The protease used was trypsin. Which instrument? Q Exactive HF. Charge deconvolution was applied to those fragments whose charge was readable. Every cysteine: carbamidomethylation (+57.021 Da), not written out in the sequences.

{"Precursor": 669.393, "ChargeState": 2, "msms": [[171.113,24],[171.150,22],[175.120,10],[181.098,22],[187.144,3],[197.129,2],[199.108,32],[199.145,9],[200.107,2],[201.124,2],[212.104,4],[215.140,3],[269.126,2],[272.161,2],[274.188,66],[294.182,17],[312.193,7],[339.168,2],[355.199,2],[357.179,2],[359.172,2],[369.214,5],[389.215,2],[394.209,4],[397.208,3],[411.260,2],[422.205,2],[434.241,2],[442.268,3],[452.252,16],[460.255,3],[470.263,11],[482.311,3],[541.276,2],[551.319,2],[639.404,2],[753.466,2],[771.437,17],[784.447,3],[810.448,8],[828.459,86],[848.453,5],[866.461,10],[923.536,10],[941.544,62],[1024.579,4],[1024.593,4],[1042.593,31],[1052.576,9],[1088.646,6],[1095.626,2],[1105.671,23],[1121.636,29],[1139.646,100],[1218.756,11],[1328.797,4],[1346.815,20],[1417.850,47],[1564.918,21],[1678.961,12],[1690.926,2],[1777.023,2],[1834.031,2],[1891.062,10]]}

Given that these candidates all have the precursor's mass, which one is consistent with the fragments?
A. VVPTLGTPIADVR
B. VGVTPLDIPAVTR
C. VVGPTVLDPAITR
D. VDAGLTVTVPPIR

The answer is A, VVPTLGTPIADVR.

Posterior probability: 99%
Ion assignments:
ion	m/z
internal LG	171.113
a2	171.150
y1	175.120
internal PT-18	181.098
internal TL-28	187.144
internal VP	197.129
internal PT	199.108
b2	199.145
internal TL	215.140
internal TLG	272.161
y2	274.188
internal PTL-18	294.182
internal PTL	312.193
internal PTLG	369.214
y3	389.215
internal PIAD	397.208
internal VPTL	411.260
y4	460.255
internal PTLGT	470.263
y7	771.437
y8-18	810.448
y8	828.459
y9-18	923.536
y9	941.544
y10-18	1024.579
y10	1042.593
y11-18	1121.636
y11	1139.646